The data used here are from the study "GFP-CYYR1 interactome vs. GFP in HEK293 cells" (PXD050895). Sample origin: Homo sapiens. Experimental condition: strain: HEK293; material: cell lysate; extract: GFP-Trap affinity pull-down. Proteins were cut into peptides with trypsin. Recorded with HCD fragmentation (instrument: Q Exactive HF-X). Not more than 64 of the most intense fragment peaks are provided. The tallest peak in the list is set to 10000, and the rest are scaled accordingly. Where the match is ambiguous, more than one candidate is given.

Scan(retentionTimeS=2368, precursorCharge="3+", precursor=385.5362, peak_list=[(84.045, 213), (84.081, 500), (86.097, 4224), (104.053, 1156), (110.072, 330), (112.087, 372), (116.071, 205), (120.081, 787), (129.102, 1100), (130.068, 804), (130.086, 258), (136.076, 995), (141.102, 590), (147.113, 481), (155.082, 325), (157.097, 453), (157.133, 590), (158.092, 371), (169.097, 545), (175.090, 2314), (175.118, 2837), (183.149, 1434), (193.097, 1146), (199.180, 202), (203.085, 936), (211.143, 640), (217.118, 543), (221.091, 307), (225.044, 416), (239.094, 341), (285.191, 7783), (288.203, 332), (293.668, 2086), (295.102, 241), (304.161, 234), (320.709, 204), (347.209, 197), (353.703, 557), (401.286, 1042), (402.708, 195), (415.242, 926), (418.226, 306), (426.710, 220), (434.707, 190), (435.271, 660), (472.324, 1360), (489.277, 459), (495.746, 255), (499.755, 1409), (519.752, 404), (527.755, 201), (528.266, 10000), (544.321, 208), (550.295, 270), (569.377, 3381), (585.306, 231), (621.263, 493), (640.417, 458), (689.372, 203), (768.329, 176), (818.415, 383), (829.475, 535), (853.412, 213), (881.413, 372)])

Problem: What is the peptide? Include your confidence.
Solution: VGYERDFLR
P(correct): 0.99

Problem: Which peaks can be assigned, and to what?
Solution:
Imm-E-H2O: 84.045
Imm-L/I: 86.097
Imm-R-NH3: 112.087
Imm-F: 120.081
a2: 129.102
Imm-Y: 136.076
b2: 157.097
y1-NH3: 158.092
y1: 175.118
int(GY-CO): 193.097
int(GY): 221.091
y2: 288.203
y5^2: 353.703
y6^2: 418.226
y3: 435.271
y7^2: 499.755
y8-NH3^2: 519.752
y8^2: 528.266
y4: 550.295
y5-NH3: 689.372
y6-NH3: 818.415

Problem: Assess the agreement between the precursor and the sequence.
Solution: Expected m/z 385.5366; deviation -1.1 ppm.

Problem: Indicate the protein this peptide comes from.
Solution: Luc7-like protein 3 (LUC7L3, O95232), residues 79 to 87.

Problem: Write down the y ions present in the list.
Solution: y1, y2, y3, y4, y5, y6, y7 and y8.

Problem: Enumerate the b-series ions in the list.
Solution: b2.